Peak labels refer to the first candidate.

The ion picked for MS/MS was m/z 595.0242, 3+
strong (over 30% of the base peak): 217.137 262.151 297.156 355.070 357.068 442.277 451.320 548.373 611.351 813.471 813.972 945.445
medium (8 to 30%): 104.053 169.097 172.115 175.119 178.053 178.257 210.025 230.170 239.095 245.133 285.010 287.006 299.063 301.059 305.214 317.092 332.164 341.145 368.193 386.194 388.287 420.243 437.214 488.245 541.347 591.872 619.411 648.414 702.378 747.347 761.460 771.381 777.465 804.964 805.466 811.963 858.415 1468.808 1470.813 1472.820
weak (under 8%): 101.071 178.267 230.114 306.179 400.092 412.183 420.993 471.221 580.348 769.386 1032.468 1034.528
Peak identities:
y1: 175.119
y2: 262.151
y4: 488.245
y6: 702.378
b4++: 541.347
b5++: 591.872
b6++: 648.414
b8++: 761.460
y4-NH3: 471.221
tag ion: 305.214
Best match: TK(tmtpro)K(tmtpro)DTLPESR
ID confidence: leaning
Measured neutral mass: 1782.051 Da

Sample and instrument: Source organism: Mus musculus. Sample details: material: heart. The protease here was trypsin. MS/MS on Orbitrap Fusion Lumos, fragmentation by HCD.